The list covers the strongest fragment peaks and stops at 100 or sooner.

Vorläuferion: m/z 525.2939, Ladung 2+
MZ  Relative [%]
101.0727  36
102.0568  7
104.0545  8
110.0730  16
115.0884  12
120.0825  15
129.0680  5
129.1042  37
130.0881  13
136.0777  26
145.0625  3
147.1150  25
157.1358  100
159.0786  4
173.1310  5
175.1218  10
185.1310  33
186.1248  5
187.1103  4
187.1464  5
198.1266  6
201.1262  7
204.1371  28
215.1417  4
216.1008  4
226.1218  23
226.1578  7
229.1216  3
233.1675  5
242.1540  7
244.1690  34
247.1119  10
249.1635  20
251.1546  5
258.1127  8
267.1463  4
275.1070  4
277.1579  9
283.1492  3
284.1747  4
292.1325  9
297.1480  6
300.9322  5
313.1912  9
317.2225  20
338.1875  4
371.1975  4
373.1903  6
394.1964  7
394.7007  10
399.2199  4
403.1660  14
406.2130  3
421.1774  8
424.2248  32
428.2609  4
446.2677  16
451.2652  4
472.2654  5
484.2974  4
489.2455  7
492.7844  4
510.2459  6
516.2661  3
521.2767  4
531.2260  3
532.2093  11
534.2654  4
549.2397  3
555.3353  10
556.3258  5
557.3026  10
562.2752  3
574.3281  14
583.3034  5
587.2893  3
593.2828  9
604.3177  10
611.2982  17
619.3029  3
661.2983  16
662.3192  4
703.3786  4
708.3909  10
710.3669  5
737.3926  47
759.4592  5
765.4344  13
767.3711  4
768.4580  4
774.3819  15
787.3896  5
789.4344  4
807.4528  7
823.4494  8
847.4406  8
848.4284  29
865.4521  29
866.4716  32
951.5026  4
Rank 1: ALQYQELGK
Confidence: very high
Precursor mass error: +17.1 ppm
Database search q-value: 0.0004
Source protein: Penicillin-binding transpeptidase domain-containing protein (RAK27_15890, A0AAW9JX02)
Location: 597-605
Protein's organism: Carnobacterium maltaromaticum
Residues whose order the peaks leave open: A1-L2
Marked peaks:
m/z 101.0727: immonium Q
m/z 102.0568: immonium E
m/z 129.1042: y1-H2O
m/z 130.0881: y1-NH3
m/z 136.0777: immonium Y
m/z 147.1150: y1
m/z 157.1358: a2
m/z 185.1310: b2
m/z 186.1248: y2-H2O
m/z 187.1103: y2-NH3
m/z 204.1371: y2
m/z 242.1540: internal LQ
m/z 258.1127: internal QE
m/z 292.1325: internal QY
m/z 313.1912: b3
m/z 317.2225: y3
m/z 371.1975: internal QEL
m/z 403.1660: internal YQE-H2O
m/z 421.1774: internal YQE
m/z 424.2248: y7-H2O++
m/z 428.2609: y4-H2O
m/z 446.2677: y4
m/z 534.2654: internal YQEL
m/z 549.2397: internal QYQE
m/z 557.3026: y5-NH3
m/z 574.3281: y5
m/z 587.2893: b5-NH3
m/z 604.3177: b5
m/z 737.3926: y6
m/z 847.4406: y7-H2O
m/z 848.4284: y7-NH3
m/z 865.4521: y7

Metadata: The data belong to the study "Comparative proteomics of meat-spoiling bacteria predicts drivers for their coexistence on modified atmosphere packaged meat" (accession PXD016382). Sample details: material: bacterial cells; medium: meat simulation medium; time: exponential growth phase. Digested with trypsin. Peptides were fragmented with HCD and the spectra were recorded on Q Exactive HF-X.